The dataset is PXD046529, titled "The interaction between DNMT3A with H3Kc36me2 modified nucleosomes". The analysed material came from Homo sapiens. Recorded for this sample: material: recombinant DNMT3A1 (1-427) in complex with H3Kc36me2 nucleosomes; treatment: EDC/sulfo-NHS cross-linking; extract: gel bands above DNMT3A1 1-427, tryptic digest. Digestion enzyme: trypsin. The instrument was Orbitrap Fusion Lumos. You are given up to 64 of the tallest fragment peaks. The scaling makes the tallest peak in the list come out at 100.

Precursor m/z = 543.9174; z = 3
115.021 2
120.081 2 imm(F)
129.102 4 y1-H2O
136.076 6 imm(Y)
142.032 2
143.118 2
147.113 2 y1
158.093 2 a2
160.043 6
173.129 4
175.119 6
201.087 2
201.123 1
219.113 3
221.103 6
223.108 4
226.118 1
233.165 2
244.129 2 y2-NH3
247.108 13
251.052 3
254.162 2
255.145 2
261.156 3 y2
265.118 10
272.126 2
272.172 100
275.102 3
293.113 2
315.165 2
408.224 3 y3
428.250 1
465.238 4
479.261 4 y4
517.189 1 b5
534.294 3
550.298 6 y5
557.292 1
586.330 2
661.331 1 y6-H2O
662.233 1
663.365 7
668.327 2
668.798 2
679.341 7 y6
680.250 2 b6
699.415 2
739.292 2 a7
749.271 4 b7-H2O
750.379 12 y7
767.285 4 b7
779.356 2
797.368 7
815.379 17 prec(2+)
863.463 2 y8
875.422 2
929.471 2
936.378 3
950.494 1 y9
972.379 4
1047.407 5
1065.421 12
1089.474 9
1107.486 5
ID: NADTDYSIAEAAFNK
Certainty: very high
PTMs: none; Formula: C70H104N18O27; Calculated mass: 1628.7318 Da; Explained intensity: 25%; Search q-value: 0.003; Organism: Escherichia coli; Peptide ends: one end was not made by the enzyme